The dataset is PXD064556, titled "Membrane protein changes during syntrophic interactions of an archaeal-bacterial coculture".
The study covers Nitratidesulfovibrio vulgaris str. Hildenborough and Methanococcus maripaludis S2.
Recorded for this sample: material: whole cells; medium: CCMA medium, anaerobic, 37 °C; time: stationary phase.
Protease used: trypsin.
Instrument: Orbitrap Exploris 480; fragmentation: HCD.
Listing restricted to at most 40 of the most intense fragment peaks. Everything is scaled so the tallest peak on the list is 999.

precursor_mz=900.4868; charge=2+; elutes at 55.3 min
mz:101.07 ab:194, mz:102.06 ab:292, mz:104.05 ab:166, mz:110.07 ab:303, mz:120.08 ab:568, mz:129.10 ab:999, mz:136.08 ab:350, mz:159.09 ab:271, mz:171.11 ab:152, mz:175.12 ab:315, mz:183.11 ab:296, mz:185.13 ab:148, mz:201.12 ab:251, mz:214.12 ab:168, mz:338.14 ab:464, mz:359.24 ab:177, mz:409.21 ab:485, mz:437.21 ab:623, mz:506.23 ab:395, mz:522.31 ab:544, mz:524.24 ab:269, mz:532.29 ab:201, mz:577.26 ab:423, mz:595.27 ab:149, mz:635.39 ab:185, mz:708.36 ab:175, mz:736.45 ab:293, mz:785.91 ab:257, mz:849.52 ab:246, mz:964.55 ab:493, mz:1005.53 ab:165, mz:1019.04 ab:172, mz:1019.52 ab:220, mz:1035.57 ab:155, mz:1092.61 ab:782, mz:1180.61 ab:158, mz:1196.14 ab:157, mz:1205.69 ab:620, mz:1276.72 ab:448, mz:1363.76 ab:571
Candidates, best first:
* [-17.0265]-QPEVSALQDLTIYALR	0.99
Formula: C81H130N20O26 | Theoretical neutral mass: 1798.9465 Da | Matched intensity: 65% | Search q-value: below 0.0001 | Observed mass: 1798.959 Da
Annotation: 101.07 is imm Q, 102.06 is imm E, 136.08 is imm Y, 175.12 is y1, 185.13 is int. AL, 338.14 is b3, 359.24 is y3, 409.21 is a4, 437.21 is b4, 506.23 is b5-H2O, 522.31 is y4, 524.24 is b5, 577.26 is b6-H2O, 595.27 is b6, 635.39 is y5, 708.36 is b7, 736.45 is y6, 849.52 is y7, 964.55 is y8, 1092.61 is y9, 1205.69 is y10, 1276.72 is y11, 1363.76 is y12